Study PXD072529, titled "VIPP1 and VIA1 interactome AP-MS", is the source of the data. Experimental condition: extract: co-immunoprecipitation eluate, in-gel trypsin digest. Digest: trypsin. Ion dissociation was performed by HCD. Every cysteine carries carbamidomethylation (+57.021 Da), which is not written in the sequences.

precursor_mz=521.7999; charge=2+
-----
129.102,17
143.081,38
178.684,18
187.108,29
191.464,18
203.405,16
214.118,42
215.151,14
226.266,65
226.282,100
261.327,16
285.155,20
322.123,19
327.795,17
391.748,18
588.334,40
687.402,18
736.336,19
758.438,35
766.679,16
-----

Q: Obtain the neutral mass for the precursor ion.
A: Mass (neutral) 1041.585 Da, computed as (m/z − 1.00728) × 2.

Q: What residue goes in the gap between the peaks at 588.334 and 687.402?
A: The spacing comes out at 99.068. That corresponds to valine (V), residue mass 99.068.

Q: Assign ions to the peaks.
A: {"588.33": "y5", "687.40": "y6 +V", "758.44": "y7 +A", "143.08": "b2 +AA", "214.12": "b3 +A", "285.16": "b4 +A", "129.10": "y1-H2O"}

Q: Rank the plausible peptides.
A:
1. AAAAAVIAQEK | 99%

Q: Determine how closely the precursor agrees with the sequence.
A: The m/z should be 521.7982 in theory, so the error is +3.2 ppm.

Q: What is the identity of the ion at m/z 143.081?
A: The identity of the m/z 143.081 peak is b2: the first 2 residues (AA), charge 1+.